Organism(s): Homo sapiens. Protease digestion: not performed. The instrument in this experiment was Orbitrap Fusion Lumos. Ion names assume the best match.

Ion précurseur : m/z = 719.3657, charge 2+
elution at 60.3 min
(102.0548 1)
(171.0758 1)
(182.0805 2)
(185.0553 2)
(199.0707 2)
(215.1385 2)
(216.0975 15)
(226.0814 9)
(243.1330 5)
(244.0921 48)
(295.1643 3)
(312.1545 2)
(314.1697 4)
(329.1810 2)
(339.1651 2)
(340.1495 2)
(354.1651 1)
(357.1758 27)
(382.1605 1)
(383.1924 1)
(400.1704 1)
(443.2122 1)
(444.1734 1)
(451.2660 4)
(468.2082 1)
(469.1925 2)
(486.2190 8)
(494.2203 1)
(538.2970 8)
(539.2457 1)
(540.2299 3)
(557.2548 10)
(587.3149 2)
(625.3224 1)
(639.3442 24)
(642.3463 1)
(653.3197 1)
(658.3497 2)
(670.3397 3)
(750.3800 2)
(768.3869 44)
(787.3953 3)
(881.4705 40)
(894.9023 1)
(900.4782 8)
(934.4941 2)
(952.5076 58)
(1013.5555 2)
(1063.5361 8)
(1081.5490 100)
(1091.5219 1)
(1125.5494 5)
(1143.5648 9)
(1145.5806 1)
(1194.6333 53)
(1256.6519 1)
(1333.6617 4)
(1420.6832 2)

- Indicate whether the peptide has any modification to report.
  No modifications to list.

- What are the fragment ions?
  182.0805 = y1 | 295.1643 = y2 | 451.2660 = y3 | 538.2970 = y4 | 639.3442 = y5 | 768.3869 = y6 | 881.4705 = y7 | 952.5076 = y8 | 1081.5490 = y9 | 1194.6333 = y10 | 244.0921 = b2 | 357.1758 = b3 | 486.2190 = b4 | 557.2548 = b5 | 670.3397 = b6 | 1143.5648 = b10 | 1256.6519 = b11 | 750.3800 = y6-H2O | 934.4941 = y8-H2O | 1063.5361 = y9-H2O | 226.0814 = b2-H2O | 339.1651 = b3-H2O | 340.1495 = b3-NH3 | 468.2082 = b4-H2O | 469.1925 = b4-NH3 | 539.2457 = b5-H2O | 540.2299 = b5-NH3 | 1125.5494 = b10-H2O | 216.0975 = a2 | 329.1810 = a3 | 642.3463 = a6 | 215.1385 = internal EI-CO | 243.1330 = internal EI | 314.1697 = internal IEA | 443.2122 = internal EIEA | 102.0548 = E immonium

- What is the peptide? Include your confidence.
  NEIEALETSRLY
ID confidence: near certain

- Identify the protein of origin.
  F-box only protein 5 (FBXO5, Q9UKT4), residues 131 to 142.

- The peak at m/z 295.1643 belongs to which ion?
  For m/z 295.1643, the assignment is y2: the last 2 residues (LY), charge 1+.